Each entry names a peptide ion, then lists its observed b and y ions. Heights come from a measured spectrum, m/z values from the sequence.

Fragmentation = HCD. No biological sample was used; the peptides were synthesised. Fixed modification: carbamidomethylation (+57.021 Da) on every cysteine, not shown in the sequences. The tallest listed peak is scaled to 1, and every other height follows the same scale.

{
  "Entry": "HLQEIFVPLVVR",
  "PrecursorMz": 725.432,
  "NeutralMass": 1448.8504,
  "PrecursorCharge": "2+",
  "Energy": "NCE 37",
  "msms": [[175.119, 0.25, "y1"], [251.150, 1.00, "b2"], [274.187, 0.04, "y2"], [373.256, 0.02, "y3"], [379.209, 0.08, "b3"], [384.706, 0.01, "b6++"], [434.240, 0.01, "b7++"], [486.340, 0.01, "y4"], [508.251, 0.16, "b4"], [583.393, 0.34, "y5"], [621.336, 0.07, "b5"], [682.461, 0.14, "y6"], [768.404, 0.04, "b6"], [829.529, 0.38, "y7"], [867.472, 0.04, "b7"], [942.614, 0.30, "y8"], [1071.656, 0.32, "y9"], [1077.609, 0.01, "b9"], [1199.715, 0.74, "y10"], [1312.799, 0.25, "y11"]]
}

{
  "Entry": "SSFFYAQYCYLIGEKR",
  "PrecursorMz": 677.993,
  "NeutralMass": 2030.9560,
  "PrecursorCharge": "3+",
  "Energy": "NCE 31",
  "msms": [[175.071, 0.28, "b2"], [175.119, 0.38, "y1"], [301.685, 0.02, "y5++"], [303.214, 0.25, "y2"], [322.140, 0.30, "b3"], [432.257, 0.12, "y3"], [439.758, 0.02, "y7++"], [469.208, 0.09, "b4"], [489.278, 1.00, "y4"], [519.774, 0.08, "y8++"], [601.305, 0.28, "y9++"], [602.362, 0.65, "y5"], [665.335, 0.30, "y10++"], [700.853, 0.78, "y11++"], [715.446, 0.46, "y6"], [782.385, 0.90, "y12++"], [855.919, 0.44, "y13++"], [878.509, 0.50, "y7"], [929.453, 0.11, "y14++"], [1038.540, 0.69, "y8"], [1201.603, 0.70, "y9"], [1329.662, 0.16, "y10"], [1400.699, 0.17, "y11"], [1563.762, 0.03, "y12"]]
}

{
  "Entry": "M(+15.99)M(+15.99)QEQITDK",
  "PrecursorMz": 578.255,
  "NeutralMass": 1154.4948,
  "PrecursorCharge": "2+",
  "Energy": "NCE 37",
  "msms": [[147.113, 0.49, "y1"], [262.140, 0.64, "y2"], [295.078, 0.35, "b2"], [363.187, 1.00, "y3"], [423.137, 0.11, "b3"], [476.271, 0.39, "y4"], [504.737, 0.06, "y8++"], [552.179, 0.16, "b4"], [604.330, 0.25, "y5"], [680.238, 0.13, "b5"], [733.373, 0.54, "y6"], [793.322, 0.02, "b6"], [861.431, 0.31, "y7"], [1008.467, 0.06, "y8"]]
}

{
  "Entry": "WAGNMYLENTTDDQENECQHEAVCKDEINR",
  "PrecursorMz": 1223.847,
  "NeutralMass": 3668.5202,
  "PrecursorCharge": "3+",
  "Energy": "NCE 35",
  "msms": [[175.119, 0.39, "y1"], [258.124, 0.44, "b2"], [289.162, 0.22, "y2"], [315.145, 0.22, "b3"], [402.246, 0.26, "y3"], [429.188, 0.22, "b4"], [531.289, 1.00, "y4"], [560.229, 0.26, "b5"], [646.315, 0.39, "y5"], [685.828, 0.20, "y11++"], [774.410, 0.27, "y6"], [894.394, 0.12, "y14++"], [934.441, 0.82, "y7"], [1033.510, 0.47, "y8"], [1079.966, 0.28, "y17++"], [1104.547, 0.65, "y9"], [1137.479, 0.32, "y18++"], [1194.993, 0.19, "y19++"], [1233.589, 0.51, "y10"], [1245.516, 0.16, "y20++"], [1353.062, 0.17, "y22++"], [1370.648, 0.32, "y11"]]
}

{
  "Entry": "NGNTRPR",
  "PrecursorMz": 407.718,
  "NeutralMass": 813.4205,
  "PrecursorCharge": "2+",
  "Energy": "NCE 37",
  "msms": [[172.072, 0.17, "b2"], [175.119, 0.52, "y1"], [272.172, 1.00, "y2"], [286.115, 0.10, "b3"], [350.696, 0.21, "y6++"]]
}

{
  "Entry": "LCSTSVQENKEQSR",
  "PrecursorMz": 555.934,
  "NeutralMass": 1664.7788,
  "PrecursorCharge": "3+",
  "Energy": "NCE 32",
  "msms": [[175.119, 0.01, "y1"], [262.151, 0.01, "y2"], [274.122, 0.16, "b2"], [324.177, 0.01, "y5++"], [361.154, 0.02, "b3"], [381.199, 0.02, "y6++"], [390.210, 0.03, "y3"], [445.720, 0.01, "y7++"], [509.749, 0.04, "y8++"], [519.252, 0.05, "y4"], [559.283, 0.06, "y9++"], [574.274, 0.01, "b10++"], [602.799, 0.13, "y10++"], [647.347, 0.02, "y5"], [653.323, 0.17, "y11++"], [696.839, 1.00, "y12++"], [761.390, 0.05, "y6"], [776.855, 0.43, "y13++"], [890.433, 0.06, "y7"], [1018.491, 0.07, "y8"], [1117.560, 0.01, "y9"], [1204.592, 0.01, "y10"]]
}

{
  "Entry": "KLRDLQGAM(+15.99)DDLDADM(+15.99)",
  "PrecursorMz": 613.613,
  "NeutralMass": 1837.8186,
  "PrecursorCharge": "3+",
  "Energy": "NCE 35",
  "msms": [[166.053, 1.00, "y1"], [242.186, 0.02, "b2"], [257.161, 0.01, "b4++"], [281.080, 0.40, "y2"], [313.703, 0.01, "b5++"], [352.117, 0.05, "y3"], [377.732, 0.02, "b6++"], [398.287, 0.03, "b3"], [406.243, 0.02, "b7++"], [441.761, 0.09, "b8++"], [467.144, 0.01, "y4"], [513.314, 0.09, "b4"], [515.279, 0.07, "b9++"], [572.793, 0.14, "b10++"], [626.398, 0.07, "b5"], [630.306, 0.44, "b11++"], [686.848, 0.06, "b12++"], [744.362, 0.20, "b13++"], [754.457, 0.17, "b6"], [779.880, 0.03, "b14++"], [837.394, 0.05, "b15++"], [882.516, 0.09, "b8"], [1029.551, 0.02, "b9"], [1259.605, 0.01, "b11"]]
}

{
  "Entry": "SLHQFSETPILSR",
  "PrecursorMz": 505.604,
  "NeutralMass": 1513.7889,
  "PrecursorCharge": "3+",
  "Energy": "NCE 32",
  "msms": [[175.119, 0.08, "y1"], [201.123, 0.03, "b2"], [262.151, 0.08, "y2"], [293.190, 0.49, "y5++"], [307.158, 0.01, "b5++"], [338.182, 0.12, "b3"], [343.713, 0.04, "y6++"], [350.674, 0.02, "b6++"], [375.235, 0.46, "y3"], [415.196, 0.01, "b7++"], [465.719, 0.02, "b8++"], [466.241, 0.16, "b4"], [488.319, 0.32, "y4"], [514.246, 0.01, "b9++"], [585.372, 1.00, "y5"], [613.309, 0.12, "b5"], [686.420, 0.08, "y6"], [700.341, 0.09, "b6"], [815.462, 0.02, "y7"], [829.384, 0.10, "b7"], [930.432, 0.05, "b8"]]
}

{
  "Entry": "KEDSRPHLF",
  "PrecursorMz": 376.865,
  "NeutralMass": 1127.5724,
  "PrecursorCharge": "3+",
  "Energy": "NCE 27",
  "msms": [[166.086, 0.60, "y1"], [258.145, 0.02, "b2"], [279.170, 0.26, "y2"], [308.656, 0.01, "b5++"], [373.172, 0.28, "b3"], [378.711, 0.68, "y6++"], [416.229, 0.02, "y3"], [425.712, 1.00, "b7++"], [436.225, 0.08, "y7++"], [482.254, 0.23, "b8++"], [500.746, 0.34, "y8++"], [513.282, 0.04, "y4"], [616.305, 0.02, "b5"], [756.415, 0.01, "y6"], [850.417, 0.07, "b7"], [871.442, 0.01, "y7"]]
}